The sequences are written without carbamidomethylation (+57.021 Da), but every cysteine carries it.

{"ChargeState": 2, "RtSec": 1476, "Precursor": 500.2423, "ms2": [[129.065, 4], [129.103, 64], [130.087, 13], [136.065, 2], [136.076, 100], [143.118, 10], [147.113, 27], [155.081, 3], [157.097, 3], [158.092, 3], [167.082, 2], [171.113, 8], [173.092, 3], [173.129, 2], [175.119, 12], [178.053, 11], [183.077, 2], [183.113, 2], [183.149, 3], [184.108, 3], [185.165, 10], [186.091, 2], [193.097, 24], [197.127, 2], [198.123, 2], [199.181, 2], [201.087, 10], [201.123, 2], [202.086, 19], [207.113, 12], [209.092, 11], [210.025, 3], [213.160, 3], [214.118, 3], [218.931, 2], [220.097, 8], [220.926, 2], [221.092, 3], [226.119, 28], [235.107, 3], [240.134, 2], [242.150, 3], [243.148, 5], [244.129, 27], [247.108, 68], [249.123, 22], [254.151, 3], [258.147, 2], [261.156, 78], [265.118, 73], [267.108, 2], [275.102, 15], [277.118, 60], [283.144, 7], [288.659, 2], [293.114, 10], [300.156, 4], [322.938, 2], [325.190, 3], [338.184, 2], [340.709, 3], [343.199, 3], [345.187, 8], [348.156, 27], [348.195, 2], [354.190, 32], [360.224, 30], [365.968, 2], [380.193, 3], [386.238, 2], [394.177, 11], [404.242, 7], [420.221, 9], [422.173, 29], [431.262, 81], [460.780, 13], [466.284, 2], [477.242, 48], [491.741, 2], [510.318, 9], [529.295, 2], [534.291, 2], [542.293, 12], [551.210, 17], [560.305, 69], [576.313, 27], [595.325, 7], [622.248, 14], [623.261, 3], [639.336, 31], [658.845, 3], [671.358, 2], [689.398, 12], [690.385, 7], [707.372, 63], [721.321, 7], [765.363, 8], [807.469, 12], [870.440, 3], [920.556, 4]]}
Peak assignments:
- 129.10: y_1-H2O
- 130.09: y_1-NH3
- 136.08: Y immonium
- 143.12: internal AV-CO
- 147.11: y_1
- 171.11: internal AV
- 173.09: internal EA-CO
- 183.08: internal EA-H2O
- 201.09: internal EA
- 214.12: internal VN
- 243.15: y_2-H2O
- 244.13: y_2-NH3
- 249.12: internal FE-CO
- 261.16: y_2
- 265.12: a_2
- 275.10: b_2-H2O
- 277.12: internal FE
- 293.11: b_2
- 300.16: internal EAV
- 343.20: y_3-NH3
- 345.19: y_6-H2O²⁺
- 348.16: internal FEA
- 354.19: y_6²⁺
- 360.22: y_3
- 422.17: b_3-H2O
- 431.26: y_4
- 542.29: y_5-H2O
- 551.21: b_4-H2O
- 560.31: y_5
- 622.25: b_5-H2O
- 707.37: y_6
- 721.32: b_6-H2O
- 870.44: y_7
Putative IDs:
1) EYFEAVNK: 99%
PTMs: none; Calculated mass: 998.4709 Da; Precursor mass error: -0.9 ppm; Share of listed intensity explained: 64%; Protein match: Peroxiredoxin-4 (prdx4, Q555L5); Taxon: Dictyostelium discoideum; Observed mass: 998.470 Da
Probable second peptide in the scan: KSIHEIVLVGGSTR, charge 3, m/z 499.29; its peaks: y_1 175.12, y_4 420.22, y_5 477.24, y_6 576.31, b_5 595.33, y_7 689.40, b_7 807.47, b_8 920.56

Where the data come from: Taxon: Dictyostelium discoideum. Anti-FOS antibody bead immunoprecipitation from CHAPS lysate, elution with methylfucoside in urea, reduction, alkylation, LysC/trypsin digestion, C18 cleanup; nanoLC 75 min gradient, Q Exactive Plus, stepped HCD, top 20. Sample details: strain: AX3; genotype: wild type; treatment: immunoprecipitation with anti-O-Ser-fucose antibody; extract: anti-FOS immunoprecipitate. Protease: trypsin. The peptide ions were fragmented by HCD; the mass spectrometer was Q Exactive Plus.